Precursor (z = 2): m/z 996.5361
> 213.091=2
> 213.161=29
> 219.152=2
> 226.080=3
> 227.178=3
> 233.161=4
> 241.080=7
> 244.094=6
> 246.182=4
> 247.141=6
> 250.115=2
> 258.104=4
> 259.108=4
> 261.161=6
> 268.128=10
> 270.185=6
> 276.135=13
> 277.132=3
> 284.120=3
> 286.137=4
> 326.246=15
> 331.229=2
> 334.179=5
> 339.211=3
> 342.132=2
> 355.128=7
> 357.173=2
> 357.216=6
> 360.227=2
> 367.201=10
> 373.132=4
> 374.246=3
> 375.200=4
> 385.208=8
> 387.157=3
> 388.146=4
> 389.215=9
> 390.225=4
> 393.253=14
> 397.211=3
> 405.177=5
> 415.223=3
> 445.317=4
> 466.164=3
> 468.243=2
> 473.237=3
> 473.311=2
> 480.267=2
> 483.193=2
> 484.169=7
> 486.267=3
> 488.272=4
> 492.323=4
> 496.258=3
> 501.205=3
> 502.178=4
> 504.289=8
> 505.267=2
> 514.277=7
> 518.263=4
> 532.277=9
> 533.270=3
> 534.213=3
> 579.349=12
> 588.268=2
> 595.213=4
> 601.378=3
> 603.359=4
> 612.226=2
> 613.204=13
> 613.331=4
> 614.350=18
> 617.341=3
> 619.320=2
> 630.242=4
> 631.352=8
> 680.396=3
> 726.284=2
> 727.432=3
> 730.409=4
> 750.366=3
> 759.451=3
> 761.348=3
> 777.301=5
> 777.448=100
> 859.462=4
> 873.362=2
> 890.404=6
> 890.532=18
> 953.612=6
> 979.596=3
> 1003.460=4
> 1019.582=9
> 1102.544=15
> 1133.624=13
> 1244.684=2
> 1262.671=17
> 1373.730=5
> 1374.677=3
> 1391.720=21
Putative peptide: VLIFQEENEIPTSVFVK
ID confidence: 99%
Alternative assignments: nothing close
Modified residues: none
Molecular formula: C93H146N20O28
Bond coverage: 14 of 16
Ions assigned: 777.45 (y(7)), 213.16 (b(2)), 1391.72 (y(12)), 890.53 (y(8)), 1262.67 (y(11)), 1102.54 (b(9)), 326.25 (b(3)), 393.25 (y(3)), 276.14 (int. FQ), 1133.62 (y(10)), 579.35 (y(5)), 1019.58 (y(9)), 532.28 (int. PTSVF), 385.21 (int. PTSV), 631.35 (int. PTSVFV), 244.09 (int. EN), 261.16 (int. IF), 405.18 (int. FQE), 334.18 (int. SVF), 246.18 (y(2)), 492.32 (y(4)), 502.18 (int. EENE), 730.41 (b(6)), 518.26 (int. IFQE), 859.46 (b(7)), 445.32 (a(4)), 680.40 (y(6)), 759.45 (y(7)-18), 1374.68 (y(12)-17), 601.38 (b(5)), 227.18 (int. LI), 374.25 (int. LIF), 473.31 (b(4))

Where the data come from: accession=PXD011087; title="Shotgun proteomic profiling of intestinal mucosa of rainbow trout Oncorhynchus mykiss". The origin of the sample is Oncorhynchus mykiss. The sample: material: posterior intestinal mucosa; treatment: mock exposure (sterile tryptic soya broth); time: 3 days post exposure; extract: FASP tryptic digest. Protein cleavage by trypsin. Recorded on TripleTOF 5600.